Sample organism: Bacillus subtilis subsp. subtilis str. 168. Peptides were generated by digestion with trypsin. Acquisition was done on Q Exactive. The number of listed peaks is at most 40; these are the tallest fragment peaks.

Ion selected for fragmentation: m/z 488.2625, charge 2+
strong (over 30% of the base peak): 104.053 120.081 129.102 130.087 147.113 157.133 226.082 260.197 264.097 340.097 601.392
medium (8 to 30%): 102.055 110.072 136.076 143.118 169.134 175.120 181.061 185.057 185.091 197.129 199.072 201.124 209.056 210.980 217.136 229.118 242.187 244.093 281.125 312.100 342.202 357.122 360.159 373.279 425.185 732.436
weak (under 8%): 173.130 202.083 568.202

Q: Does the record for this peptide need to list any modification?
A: No, there is none to report.

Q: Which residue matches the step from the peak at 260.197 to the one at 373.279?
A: The difference is 113.082, which corresponds to leucine or isoleucine (L/I), residue mass 113.084.

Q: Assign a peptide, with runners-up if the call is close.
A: {"ENMLDILK": "98%"}

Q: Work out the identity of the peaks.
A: y1-H2O at 129.102, y1 at 147.113, y2 at 260.197, y1-NH3 at 130.087, y5 at 601.392, Imm-M at 104.053, b2-H2O at 226.082, y6 at 732.436, y3 at 373.279, internal LD at 229.118, a1 at 102.055, b3-H2O at 357.122, internal LDI at 342.202, b2 at 244.093, internal MLD at 360.159, internal LD-CO at 201.124, y2-H2O at 242.187

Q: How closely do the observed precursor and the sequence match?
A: -0.2 ppm, based on a calculated m/z of 488.2626.

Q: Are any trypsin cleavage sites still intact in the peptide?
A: There are none.

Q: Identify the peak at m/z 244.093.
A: The peak at m/z 244.093 is assigned to b2, which represents the first 2 residues (EN), charge 1+.

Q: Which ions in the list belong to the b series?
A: b2.